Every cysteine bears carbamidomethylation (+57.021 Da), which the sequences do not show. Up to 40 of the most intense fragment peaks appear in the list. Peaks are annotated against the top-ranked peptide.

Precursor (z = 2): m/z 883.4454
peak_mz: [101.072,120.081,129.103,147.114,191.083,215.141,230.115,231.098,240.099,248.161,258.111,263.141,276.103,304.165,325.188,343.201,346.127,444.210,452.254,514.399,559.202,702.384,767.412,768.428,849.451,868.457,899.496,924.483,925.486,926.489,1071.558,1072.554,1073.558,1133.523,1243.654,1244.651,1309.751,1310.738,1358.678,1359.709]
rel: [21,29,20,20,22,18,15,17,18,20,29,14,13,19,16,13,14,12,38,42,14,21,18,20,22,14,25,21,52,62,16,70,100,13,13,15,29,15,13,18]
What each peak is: y1 +K at 147.114, y8 at 702.384, y9 +F at 849.451, b2 +LT at 215.141, b3 +Q at 343.201, y1-H2O at 129.103, b3-H2O at 325.188, imm Q at 101.072, imm F at 120.081
ID: LTQMNTDLFGGGDAVVK
Chance of being right: 90%
Not ruled out: none
Modified residues: none
Chemical formula: C76H124N20O26S
Share of listed intensity explained: 18%
Bonds covered: 5 of 16
Measured neutral mass: 1764.876 Da
Order taken from the database: L1-T2, M4-L8, G10-V16

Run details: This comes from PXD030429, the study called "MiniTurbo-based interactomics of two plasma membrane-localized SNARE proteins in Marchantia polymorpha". Sample from Marchantia polymorpha. Peptides were generated by digestion with trypsin. Data were collected with HCD fragmentation on Q Exactive.